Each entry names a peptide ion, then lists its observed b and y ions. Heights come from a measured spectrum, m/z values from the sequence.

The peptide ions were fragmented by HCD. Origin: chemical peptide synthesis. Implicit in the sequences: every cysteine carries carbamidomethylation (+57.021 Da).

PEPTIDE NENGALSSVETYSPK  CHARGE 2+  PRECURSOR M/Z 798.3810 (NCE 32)
peak_mz=147.113, I=70, id=y1
peak_mz=244.093, I=480, id=b2
peak_mz=244.166, I=340, id=y2
peak_mz=331.198, I=330, id=y3
peak_mz=358.136, I=120, id=b3
peak_mz=415.157, I=150, id=b4
peak_mz=486.194, I=110, id=b5
peak_mz=494.261, I=130, id=y4
peak_mz=595.309, I=230, id=y5
peak_mz=599.278, I=50, id=b6
peak_mz=686.310, I=10, id=b7
peak_mz=724.351, I=240, id=y6
peak_mz=823.420, I=140, id=y7
peak_mz=910.452, I=390, id=y8
peak_mz=997.484, I=999, id=y9
peak_mz=1110.568, I=669, id=y10
peak_mz=1181.605, I=180, id=y11
peak_mz=1238.626, I=320, id=y12
peak_mz=1352.669, I=270, id=y13

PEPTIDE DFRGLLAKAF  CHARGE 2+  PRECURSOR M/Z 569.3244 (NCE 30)
peak_mz=166.086, I=190, id=y1
peak_mz=237.123, I=290, id=y2
peak_mz=365.218, I=180, id=y3
peak_mz=419.204, I=40, id=b3
peak_mz=436.255, I=50, id=y4
peak_mz=438.277, I=40, id=y8++
peak_mz=451.266, I=80, id=b8++
peak_mz=486.785, I=999, id=b9++
peak_mz=511.811, I=360, id=y9++
peak_mz=589.309, I=100, id=b5
peak_mz=702.393, I=350, id=b6
peak_mz=773.430, I=929, id=b7
peak_mz=901.525, I=390, id=b8

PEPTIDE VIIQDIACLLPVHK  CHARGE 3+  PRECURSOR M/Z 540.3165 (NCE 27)
peak_mz=147.113, I=50, id=y1
peak_mz=213.160, I=500, id=b2
peak_mz=240.650, I=30, id=y4++
peak_mz=284.172, I=100, id=y2
peak_mz=297.192, I=20, id=y5++
peak_mz=326.244, I=40, id=b3
peak_mz=383.240, I=20, id=y3
peak_mz=433.749, I=60, id=y7++
peak_mz=469.268, I=50, id=y8++
peak_mz=480.293, I=639, id=y4
peak_mz=525.810, I=30, id=y9++
peak_mz=569.329, I=50, id=b5
peak_mz=583.324, I=150, id=y10++
peak_mz=593.377, I=180, id=y5
peak_mz=647.353, I=310, id=y11++
peak_mz=682.413, I=30, id=b6
peak_mz=703.895, I=999, id=y12++
peak_mz=706.461, I=120, id=y6
peak_mz=753.451, I=30, id=b7
peak_mz=760.437, I=110, id=y13++
peak_mz=866.492, I=150, id=y7
peak_mz=913.481, I=40, id=b8
peak_mz=937.529, I=180, id=y8
peak_mz=1026.565, I=20, id=b9
peak_mz=1050.613, I=40, id=y9
peak_mz=1165.640, I=130, id=y10

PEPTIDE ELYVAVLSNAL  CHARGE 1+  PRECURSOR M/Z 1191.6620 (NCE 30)
peak_mz=243.134, I=200, id=b2
peak_mz=404.214, I=60, id=y4
peak_mz=406.197, I=470, id=b3
peak_mz=505.266, I=350, id=b4
peak_mz=517.298, I=60, id=y5
peak_mz=576.303, I=999, id=b5
peak_mz=675.371, I=549, id=b6
peak_mz=788.455, I=70, id=b7
peak_mz=1060.567, I=100, id=b10

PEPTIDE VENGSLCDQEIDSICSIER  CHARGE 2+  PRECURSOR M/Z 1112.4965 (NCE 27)
peak_mz=175.119, I=280, id=y1
peak_mz=229.118, I=220, id=b2
peak_mz=304.162, I=490, id=y2
peak_mz=343.161, I=110, id=b3
peak_mz=400.183, I=100, id=b4
peak_mz=417.246, I=190, id=y3
peak_mz=487.215, I=120, id=b5
peak_mz=504.278, I=450, id=y4
peak_mz=600.299, I=180, id=b6
peak_mz=664.308, I=949, id=y5
peak_mz=760.329, I=100, id=b7
peak_mz=777.392, I=210, id=y6
peak_mz=864.424, I=589, id=y7
peak_mz=875.356, I=160, id=b8
peak_mz=979.451, I=999, id=y8
peak_mz=998.441, I=50, id=y17++
peak_mz=1003.415, I=60, id=b9
peak_mz=1092.535, I=460, id=y9
peak_mz=1221.578, I=390, id=y10
peak_mz=1245.542, I=70, id=b11
peak_mz=1349.637, I=210, id=y11
peak_mz=1360.568, I=110, id=b12
peak_mz=1464.663, I=300, id=y12
peak_mz=1624.694, I=330, id=y13
peak_mz=1737.778, I=80, id=y14
peak_mz=1824.810, I=50, id=y15

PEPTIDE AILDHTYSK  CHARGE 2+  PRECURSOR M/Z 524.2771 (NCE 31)
peak_mz=147.113, I=110, id=y1
peak_mz=185.128, I=509, id=b2
peak_mz=234.145, I=130, id=y2
peak_mz=298.213, I=20, id=b3
peak_mz=318.161, I=100, id=y5++
peak_mz=375.674, I=70, id=y6++
peak_mz=397.208, I=100, id=y3
peak_mz=413.239, I=20, id=b4
peak_mz=432.217, I=509, id=y7++
peak_mz=488.759, I=190, id=y8++
peak_mz=498.256, I=180, id=y4
peak_mz=550.298, I=30, id=b5
peak_mz=635.315, I=310, id=y5
peak_mz=651.346, I=50, id=b6
peak_mz=750.342, I=430, id=y6
peak_mz=814.409, I=30, id=b7
peak_mz=863.426, I=999, id=y7
peak_mz=901.441, I=30, id=b8
peak_mz=976.510, I=30, id=y8

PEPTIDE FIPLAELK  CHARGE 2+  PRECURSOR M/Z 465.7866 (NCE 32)
peak_mz=147.113, I=80, id=y1
peak_mz=260.197, I=190, id=y2
peak_mz=261.160, I=110, id=b2
peak_mz=335.710, I=669, id=y6++
peak_mz=389.239, I=50, id=y3
peak_mz=460.277, I=280, id=y4
peak_mz=573.361, I=210, id=y5
peak_mz=670.413, I=999, id=y6

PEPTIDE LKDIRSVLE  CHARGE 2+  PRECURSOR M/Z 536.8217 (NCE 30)
peak_mz=148.060, I=170, id=y1
peak_mz=242.186, I=150, id=b2
peak_mz=261.145, I=170, id=y2
peak_mz=357.213, I=80, id=b3
peak_mz=406.753, I=180, id=b7++
peak_mz=463.295, I=250, id=b8++
peak_mz=470.297, I=20, id=b4
peak_mz=480.280, I=460, id=y8++
peak_mz=603.346, I=60, id=y5
peak_mz=626.398, I=40, id=b5
peak_mz=713.430, I=20, id=b6
peak_mz=716.430, I=220, id=y6
peak_mz=812.499, I=280, id=b7
peak_mz=831.457, I=999, id=y7
peak_mz=925.583, I=110, id=b8
peak_mz=959.552, I=70, id=y8

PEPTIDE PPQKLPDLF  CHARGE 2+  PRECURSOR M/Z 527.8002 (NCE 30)
peak_mz=166.086, I=490, id=y1
peak_mz=195.113, I=30, id=b2
peak_mz=279.170, I=250, id=y2
peak_mz=282.679, I=20, id=b5++
peak_mz=323.171, I=40, id=b3
peak_mz=331.205, I=30, id=b6++
peak_mz=388.719, I=689, id=b7++
peak_mz=445.261, I=999, id=b8++
peak_mz=451.266, I=100, id=b4
peak_mz=479.274, I=899, id=y8++
peak_mz=491.250, I=160, id=y4
peak_mz=564.350, I=250, id=b5
peak_mz=604.334, I=30, id=y5
peak_mz=732.429, I=60, id=y6
peak_mz=776.430, I=320, id=b7
peak_mz=860.488, I=50, id=y7
peak_mz=889.514, I=140, id=b8
peak_mz=957.540, I=260, id=y8

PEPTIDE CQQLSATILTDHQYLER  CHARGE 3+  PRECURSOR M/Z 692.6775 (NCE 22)
peak_mz=289.096, I=500, id=b2
peak_mz=417.155, I=166, id=b3
peak_mz=730.381, I=166, id=y12++
peak_mz=773.897, I=999, id=y13++
peak_mz=830.439, I=666, id=y14++
peak_mz=894.468, I=999, id=y15++

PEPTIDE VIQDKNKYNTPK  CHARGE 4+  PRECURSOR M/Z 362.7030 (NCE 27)
peak_mz=147.113, I=101, id=y1
peak_mz=213.160, I=40, id=b2
peak_mz=244.166, I=323, id=y2
peak_mz=311.663, I=20, id=y5++
peak_mz=331.522, I=10, id=y8+++
peak_mz=345.213, I=81, id=y3
peak_mz=369.865, I=20, id=y9+++
peak_mz=375.711, I=30, id=y6++
peak_mz=412.551, I=121, id=y10+++
peak_mz=432.732, I=50, id=y7++
peak_mz=450.245, I=999, id=y11+++
peak_mz=459.256, I=151, id=y4
peak_mz=496.780, I=182, id=y8++
peak_mz=554.293, I=696, id=y9++
peak_mz=602.820, I=10, id=b10++
peak_mz=618.323, I=717, id=y10++
peak_mz=622.320, I=242, id=y5
peak_mz=750.414, I=81, id=y6
peak_mz=864.457, I=131, id=y7

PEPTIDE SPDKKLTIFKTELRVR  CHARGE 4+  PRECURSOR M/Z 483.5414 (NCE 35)
peak_mz=175.119, I=300, id=y1
peak_mz=185.092, I=110, id=b2
peak_mz=272.190, I=330, id=y4++
peak_mz=274.187, I=40, id=y2
peak_mz=300.119, I=50, id=b3
peak_mz=335.200, I=40, id=b6++
peak_mz=350.214, I=90, id=y8+++
peak_mz=385.724, I=50, id=b7++
peak_mz=387.235, I=190, id=y6++
peak_mz=387.908, I=50, id=y9+++
peak_mz=421.591, I=40, id=y10+++
peak_mz=428.214, I=40, id=b4
peak_mz=442.266, I=50, id=b8++
peak_mz=451.283, I=450, id=y7++
peak_mz=501.292, I=20, id=b13+++
peak_mz=501.984, I=60, id=y12+++
peak_mz=515.800, I=30, id=b9++
peak_mz=524.817, I=999, id=y8++
peak_mz=543.373, I=20, id=y4
peak_mz=544.682, I=160, id=y13+++
peak_mz=556.309, I=70, id=b5
peak_mz=581.359, I=320, id=y9++
peak_mz=583.024, I=150, id=y14+++
peak_mz=586.349, I=40, id=b15+++
peak_mz=615.375, I=80, id=y15+++
peak_mz=631.883, I=380, id=y10++
peak_mz=672.415, I=30, id=y5
peak_mz=688.425, I=290, id=y11++
peak_mz=694.893, I=20, id=b12++
peak_mz=752.472, I=190, id=y12++
peak_mz=770.441, I=30, id=b7
peak_mz=773.463, I=30, id=y6
peak_mz=816.520, I=20, id=y13++